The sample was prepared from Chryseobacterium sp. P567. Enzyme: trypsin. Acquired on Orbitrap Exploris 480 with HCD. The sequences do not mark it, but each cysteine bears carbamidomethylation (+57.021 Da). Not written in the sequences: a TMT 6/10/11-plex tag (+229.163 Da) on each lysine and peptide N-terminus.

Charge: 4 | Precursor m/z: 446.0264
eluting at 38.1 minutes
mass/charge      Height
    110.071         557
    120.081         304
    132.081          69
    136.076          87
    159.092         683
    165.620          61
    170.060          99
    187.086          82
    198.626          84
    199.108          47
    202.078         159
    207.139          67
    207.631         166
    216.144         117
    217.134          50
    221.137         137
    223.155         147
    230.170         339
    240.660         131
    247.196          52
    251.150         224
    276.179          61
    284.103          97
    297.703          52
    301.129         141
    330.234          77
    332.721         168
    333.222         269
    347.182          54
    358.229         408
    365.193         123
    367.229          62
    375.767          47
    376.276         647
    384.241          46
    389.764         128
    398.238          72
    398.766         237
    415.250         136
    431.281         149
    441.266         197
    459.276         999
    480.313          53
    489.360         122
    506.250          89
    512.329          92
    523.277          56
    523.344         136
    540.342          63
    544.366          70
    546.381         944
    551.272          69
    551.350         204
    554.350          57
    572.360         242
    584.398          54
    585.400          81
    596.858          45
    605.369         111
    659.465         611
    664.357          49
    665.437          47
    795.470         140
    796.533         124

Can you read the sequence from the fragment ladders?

Converting the precursor at m/z 446.0264 (4+) to neutral mass gives 1780.076 Da.

y fragments, read from the C-terminus, starting with one water and one proton (19.018):
y1 376.276: +357.258 = K(+229.16)
y2 489.360: +113.084 = L/I
y3 546.381: +57.021 = G
y4 659.465: +113.084 = L/I
Taking the last y ion from MH+ leaves 1121.62 = residues left unassigned

b ladder, starting at 1.007 for a proton, read from the N-terminus:
b1 358.229: +357.222 = Q with the terminal +229.16
b2 459.276: +101.047 = T
b3 572.360: +113.084 = L/I

The complement of y 659.465 lies 550.27 from b 572.360: residues left unassigned

Reading, N- to C-terminus: QTL[gap 550.27]LGLK (unresolved stretches are given as masses). Any L could be I.

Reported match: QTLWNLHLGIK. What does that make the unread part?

The gap of 550.27 is WNLH, calculated 550.265.
Whole peptide: calculated 1780.077 Da, measured 1780.076.

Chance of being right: 99%
Peak labels:
| m/z | ion |
|---|---|
| 376.276 | y1 |
| 489.360 | y2 |
| 546.381 | y3 |
| 659.465 | y4 |
| 330.234 | y4^2 |
| 398.766 | y5^2 |
| 512.329 | y7^2 |
| 605.369 | y8^2 |
| 358.229 | b1 |
| 459.276 | b2 |
| 572.360 | b3 |
| 596.858 | y8-17^2 |
| 441.266 | b2-18 |
| 554.350 | b3-18 |
| 431.281 | a2 |
| 544.366 | a3 |
| 223.155 | int(LH-28) |
| 251.150 | int(LH) |
| 301.129 | int(WN) |
| 365.193 | int(NLH) |
| 551.272 | int(WNLH) |
| 110.071 | Imm-H |
| 159.092 | Imm-W |
| 230.170 | tag ion |